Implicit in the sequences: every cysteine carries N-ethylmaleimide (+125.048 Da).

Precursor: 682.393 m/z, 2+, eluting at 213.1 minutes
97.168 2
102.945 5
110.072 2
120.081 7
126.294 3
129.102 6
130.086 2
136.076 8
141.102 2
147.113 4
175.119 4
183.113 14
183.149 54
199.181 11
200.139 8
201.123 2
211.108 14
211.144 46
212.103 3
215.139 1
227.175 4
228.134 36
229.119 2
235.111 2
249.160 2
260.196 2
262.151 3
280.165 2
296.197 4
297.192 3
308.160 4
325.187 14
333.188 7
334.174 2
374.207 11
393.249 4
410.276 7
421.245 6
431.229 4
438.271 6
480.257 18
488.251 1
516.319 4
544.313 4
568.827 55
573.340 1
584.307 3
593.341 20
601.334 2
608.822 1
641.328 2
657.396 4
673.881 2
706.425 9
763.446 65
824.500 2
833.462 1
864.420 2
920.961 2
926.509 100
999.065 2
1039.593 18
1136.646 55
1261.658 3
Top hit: LNPLYGLLFASR, 99%
Elemental formula: C65H102N16O16 | Explained intensity: 89% | Bonds covered: 10 of 11 | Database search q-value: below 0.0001 | Source protein: tRNA (32-2'-O)-methyltransferase regulator THADA (THADA, Q9VWB9) | Taxon: Drosophila melanogaster
Peaks accounted for:
97.168 2 ?
102.945 5 ?
110.072 2 ?
120.081 7 imm F
126.294 3 ?
129.102 6 ?
130.086 2 ?
136.076 8 imm Y
141.102 2 ?
147.113 4 ?
175.119 4 y(1)
183.113 14 ?
183.149 54 PL-CO internal
199.181 11 LL-CO internal
200.139 8 a(2)
201.123 2 ?
211.108 14 b(2)-NH3
211.144 46 PL internal
212.103 3 NP internal
215.139 1 ?
227.175 4 LL internal
228.134 36 b(2)
229.119 2 ?
235.111 2 ?
249.160 2 ?
260.196 2 ?
262.151 3 y(2)
280.165 2 ?
296.197 4 ?
297.192 3 a(3)
308.160 4 b(3)-NH3
325.187 14 b(3)
333.188 7 y(3)
334.174 2 LYG internal
374.207 11 PLY internal
393.249 4 ?
410.276 7 a(4)
421.245 6 b(4)-NH3
431.229 4 PLYG internal
438.271 6 b(4)
480.257 18 y(4)
488.251 1 NPLY internal
516.319 4 ?
544.313 4 PLYGL internal
568.827 55 y(10)^2
573.340 1 a(5)
584.307 3 b(5)-NH3
593.341 20 y(5)
601.334 2 b(5)
608.822 1 ?
641.328 2 b(6)-NH3
657.396 4 PLYGLL internal
673.881 2 precursor-NH3^2
706.425 9 y(6)
763.446 65 y(7)
824.500 2 ?
833.462 1 ?
864.420 2 ?
920.961 2 ?
926.509 100 y(8)
999.065 2 ?
1039.593 18 y(9)
1136.646 55 y(10)
1261.658 3 ?

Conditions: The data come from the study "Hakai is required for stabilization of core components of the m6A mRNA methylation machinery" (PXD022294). Sample origin: Drosophila melanogaster. The protein sample was treated with trypsin for digestion. Recorded with HCD fragmentation (instrument: Q Exactive Plus).